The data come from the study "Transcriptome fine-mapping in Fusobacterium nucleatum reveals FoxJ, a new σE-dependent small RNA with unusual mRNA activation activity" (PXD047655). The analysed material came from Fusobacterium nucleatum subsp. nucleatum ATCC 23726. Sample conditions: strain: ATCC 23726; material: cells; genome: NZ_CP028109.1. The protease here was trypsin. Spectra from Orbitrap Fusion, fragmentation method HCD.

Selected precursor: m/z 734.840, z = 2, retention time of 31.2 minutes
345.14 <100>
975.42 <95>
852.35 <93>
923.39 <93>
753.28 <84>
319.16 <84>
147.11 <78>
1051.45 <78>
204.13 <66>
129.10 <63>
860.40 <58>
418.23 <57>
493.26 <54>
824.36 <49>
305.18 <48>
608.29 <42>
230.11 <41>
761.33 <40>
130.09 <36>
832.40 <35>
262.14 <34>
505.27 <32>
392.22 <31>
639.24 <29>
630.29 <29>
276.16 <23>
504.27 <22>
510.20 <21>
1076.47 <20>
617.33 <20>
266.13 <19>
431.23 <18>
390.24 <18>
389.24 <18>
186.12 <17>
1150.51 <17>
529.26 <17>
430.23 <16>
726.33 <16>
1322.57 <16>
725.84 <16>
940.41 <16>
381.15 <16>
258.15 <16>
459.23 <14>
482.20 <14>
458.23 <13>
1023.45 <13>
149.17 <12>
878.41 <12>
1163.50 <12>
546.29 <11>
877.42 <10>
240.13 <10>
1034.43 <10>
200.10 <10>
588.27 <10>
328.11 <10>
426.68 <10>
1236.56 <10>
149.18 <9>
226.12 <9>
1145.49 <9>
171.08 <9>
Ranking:
- AH[+57.0215]DEENVAQVGDK, moderate, 70%
- [+57.0215]-AHDEENVAQVGDK, very weak, 5%
Annotation, taking the likeliest candidate: y1-H2O = 129.10 | y1-NH3 = 130.09 | y1 = 147.11 | int AQ = 200.10 | y2 = 262.14 | b2 = 266.13 | y3 = 319.16 | b3 = 381.15 | y4 = 418.23 | b7²⁺ = 426.68 | a4 = 482.20 | b4 = 510.20 | y5-NH3 = 529.26 | y5 = 546.29 | y6 = 617.33 | b5 = 639.24 | precursor-H2O²⁺ = 725.84 | precursor-NH3²⁺ = 726.33 | b6 = 753.28 | a7 = 824.36 | b7 = 852.35 | b8 = 923.39 | a9 = 1023.45 | b9-NH3 = 1034.43 | b9 = 1051.45 | b10 = 1150.51 | b12 = 1322.57